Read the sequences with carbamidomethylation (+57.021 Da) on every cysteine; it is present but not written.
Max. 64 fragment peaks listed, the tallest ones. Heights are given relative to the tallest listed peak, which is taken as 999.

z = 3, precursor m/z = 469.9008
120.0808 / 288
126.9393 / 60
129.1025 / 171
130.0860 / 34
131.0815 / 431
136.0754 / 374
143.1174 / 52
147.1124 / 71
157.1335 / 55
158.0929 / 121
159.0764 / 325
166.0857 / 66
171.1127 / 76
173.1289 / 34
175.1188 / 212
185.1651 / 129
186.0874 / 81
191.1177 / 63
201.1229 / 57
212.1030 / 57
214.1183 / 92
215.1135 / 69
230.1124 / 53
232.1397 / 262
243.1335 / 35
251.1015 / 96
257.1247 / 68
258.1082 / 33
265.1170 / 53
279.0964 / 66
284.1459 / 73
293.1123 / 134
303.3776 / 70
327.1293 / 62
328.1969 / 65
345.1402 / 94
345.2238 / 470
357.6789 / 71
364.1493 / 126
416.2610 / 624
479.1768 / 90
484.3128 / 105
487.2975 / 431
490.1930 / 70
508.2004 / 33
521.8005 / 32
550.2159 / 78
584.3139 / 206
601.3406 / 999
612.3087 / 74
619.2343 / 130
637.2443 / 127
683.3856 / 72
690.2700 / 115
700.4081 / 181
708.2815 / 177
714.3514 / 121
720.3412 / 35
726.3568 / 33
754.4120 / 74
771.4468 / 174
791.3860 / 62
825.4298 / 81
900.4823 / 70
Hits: {"SAADYEAVNAALGR": "possible, 50%", "SAADYEAVNAAIGR": "possible, 50%"}
The sequence fits with Ile and with Leu.
Precursor neutral mass: 1406.681 Da
Fragment assignments for the leading candidate:
y1	175.1188
y2	232.1397
y3	345.2238
y4	416.2610
y5	487.2975
y6	601.3406
y7	700.4081
y8	771.4468
y9	900.4823
b2	159.0764
b3	230.1124
b4	345.1402
b5	508.2004
b6	637.2443
b7	708.2815
y1-NH3	158.0929
y2-NH3	215.1135
y3-NH3	328.1969
y6-NH3	584.3139
y7-NH3	683.3856
y8-NH3	754.4120
b3-H2O	212.1030
b4-H2O	327.1293
b5-H2O	490.1930
b6-H2O	619.2343
b7-H2O	690.2700
a2	131.0815
internal AV-CO	143.1174
internal AV	171.1127
internal NA	186.0874
internal VN	214.1183
internal DY-CO	251.1015
internal NAA	257.1247
internal AAD	258.1082
internal YE-CO	265.1170
internal DY	279.0964
internal YE	293.1123
internal YEA	364.1493
internal ADYE	479.1768
Y immonium	136.0754

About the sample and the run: Enzyme used for proteolysis: trypsin. Fragmentation | HCD.